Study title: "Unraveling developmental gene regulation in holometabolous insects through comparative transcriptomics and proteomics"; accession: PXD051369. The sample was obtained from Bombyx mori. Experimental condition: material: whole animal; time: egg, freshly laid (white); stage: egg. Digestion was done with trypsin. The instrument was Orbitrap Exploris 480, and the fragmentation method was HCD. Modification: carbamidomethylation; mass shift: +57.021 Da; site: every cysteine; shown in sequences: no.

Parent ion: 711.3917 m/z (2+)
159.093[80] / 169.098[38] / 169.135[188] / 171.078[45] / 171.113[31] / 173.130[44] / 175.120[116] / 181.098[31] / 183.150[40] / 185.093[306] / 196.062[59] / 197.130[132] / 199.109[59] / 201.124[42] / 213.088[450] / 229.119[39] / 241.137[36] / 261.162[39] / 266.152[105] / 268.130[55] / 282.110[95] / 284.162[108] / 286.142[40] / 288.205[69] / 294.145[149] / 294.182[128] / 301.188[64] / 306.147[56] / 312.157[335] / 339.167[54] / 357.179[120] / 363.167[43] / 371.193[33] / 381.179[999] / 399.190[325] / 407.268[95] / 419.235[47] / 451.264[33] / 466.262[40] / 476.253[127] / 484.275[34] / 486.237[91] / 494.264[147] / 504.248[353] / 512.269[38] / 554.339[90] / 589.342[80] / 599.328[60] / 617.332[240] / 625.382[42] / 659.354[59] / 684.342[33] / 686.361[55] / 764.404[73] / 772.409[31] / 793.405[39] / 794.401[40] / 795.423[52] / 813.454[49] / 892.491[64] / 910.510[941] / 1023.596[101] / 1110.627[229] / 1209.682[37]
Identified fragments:
169.135	internal PV-CO
171.113	internal PT-CO
173.130	internal SI-CO
181.098	internal PT-H2O
185.093	a2+
197.130	internal PV
199.109	internal PT
201.124	internal SI
213.088	b2+
261.162	internal FI
268.130	internal PTS-H2O
284.162	a3+
286.142	internal PTS
294.145	b3-H2O+
294.182	y2+
306.147	internal SAF
312.157	b3+
357.179	internal PTSA
371.193	a4+
381.179	b4-H2O+
399.190	b4+
407.268	y3+
419.235	internal SAFI
494.264	b5-H2O+
504.248	internal PTSAF
512.269	b5+
554.339	y4+
617.332	internal PTSAFI
625.382	y5+
813.454	y7+
892.491	y8-H2O+
910.510	y8+
1023.596	y9+
1110.627	y10+
1209.682	y11+
Candidate sequences:
1) DPVSIPTSAFIFK (near certain)
Molecular formula: C68H104N14O19 | Intensity explained: 78% | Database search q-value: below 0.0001 | Precursor neutral mass: 1420.769 Da | Order taken from the database: D1-P2, T7-S8, F12-K13